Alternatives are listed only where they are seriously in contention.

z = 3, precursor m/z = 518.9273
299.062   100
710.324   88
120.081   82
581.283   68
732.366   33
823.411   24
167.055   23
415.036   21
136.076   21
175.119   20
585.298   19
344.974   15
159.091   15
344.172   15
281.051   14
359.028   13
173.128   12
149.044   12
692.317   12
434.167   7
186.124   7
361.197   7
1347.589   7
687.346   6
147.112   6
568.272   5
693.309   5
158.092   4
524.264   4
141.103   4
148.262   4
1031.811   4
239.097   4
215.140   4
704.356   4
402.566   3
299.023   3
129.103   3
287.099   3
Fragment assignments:
  175.119 y1 +R
  361.197 y2 +W
  524.264 y3 +Y
  581.283 y4 +G
  710.324 y5 +E
  823.411 y6 +L
  186.124 b1 +(+57.02)-K
  585.298 b5
  732.366 b6 +F
  158.092 y1-17
  344.172 y2-17
  692.317 y5-18
  141.103 b2-18^2
  568.272 b5-17
  287.099 int GDN
  434.167 int GDNF
  120.081 immonium F
  136.076 immonium Y
  159.091 immonium W
Likeliest peptide: (+57.02)-KIGDNFLEGYWR, 80% or K(+57.02)IGDNFLEGYWR, 5%
Source protein: Phosphoketolase (BJF96_g5862, A0A2J8DGH6)
Position in protein: 317-328
Taxon: Verticillium dahliae

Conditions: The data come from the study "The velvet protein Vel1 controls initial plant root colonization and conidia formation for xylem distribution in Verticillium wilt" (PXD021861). The sample was taken from Verticillium dahliae JR2. Sample details: strain: JR2; material: mycelium; medium: potato dextrose medium; time: 72 h growth; extract: GFP-Trap affinity pull-down. The sample was digested using trypsin. Spectrometer: Q Exactive HF. Multiply charged fragments may be listed at their singly charged m/z, since the data were charge-deconvoluted.